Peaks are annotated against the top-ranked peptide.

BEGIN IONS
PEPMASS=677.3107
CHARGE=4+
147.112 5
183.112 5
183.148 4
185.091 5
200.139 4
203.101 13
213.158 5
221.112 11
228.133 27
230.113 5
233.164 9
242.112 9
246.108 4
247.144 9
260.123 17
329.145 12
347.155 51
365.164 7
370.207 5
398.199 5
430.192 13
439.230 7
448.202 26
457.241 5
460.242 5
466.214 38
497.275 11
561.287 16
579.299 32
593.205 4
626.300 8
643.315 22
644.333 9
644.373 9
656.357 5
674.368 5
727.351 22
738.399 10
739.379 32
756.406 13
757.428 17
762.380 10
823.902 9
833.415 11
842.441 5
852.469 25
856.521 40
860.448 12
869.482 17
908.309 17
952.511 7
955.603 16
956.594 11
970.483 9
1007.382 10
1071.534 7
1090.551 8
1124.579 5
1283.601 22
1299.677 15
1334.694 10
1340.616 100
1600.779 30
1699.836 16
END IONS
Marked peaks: 147.11 y(1); 762.38 y(7); 833.42 y(8); 970.48 y(9); 1071.53 y(10); 1283.60 y(12); 1340.62 y(13); 727.35 y(14) 2+; 1600.78 y(15); 1699.84 y(16); 593.21 b(3); 908.31 b(6); 1007.38 b(7)
Candidate: C[Glutathione]LAAEDVVFIGPDTHAIQAMGDK [high, 85%]
Modified residues: glutathionylation on C1
Mass error: +0.1 ppm
Share of listed intensity explained: 28%
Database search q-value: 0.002
From protein: Propionyl-CoA carboxylase alpha chain, mitochondrial (PCCA, P05165)
Residues: 155-177
Taxon: Homo sapiens
Order not shown by the fragments: C1-A3, A4-D6, P12-D13, I17-D22

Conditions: Sampled organism(s): Homo sapiens. Experimental condition: strain: HCT116; material: cells; treatment: doxorubicin and biotin; dose: doxorubicin 1 µM; biotin 50 µM; time: 24 h; medium: McCoy's 5A with dialyzed FBS; extract: streptavidin enrichment of biotinylated proteins. enzyme=trypsin. Instrument = Q Exactive. Charge deconvolution was applied to those fragments whose charge was readable.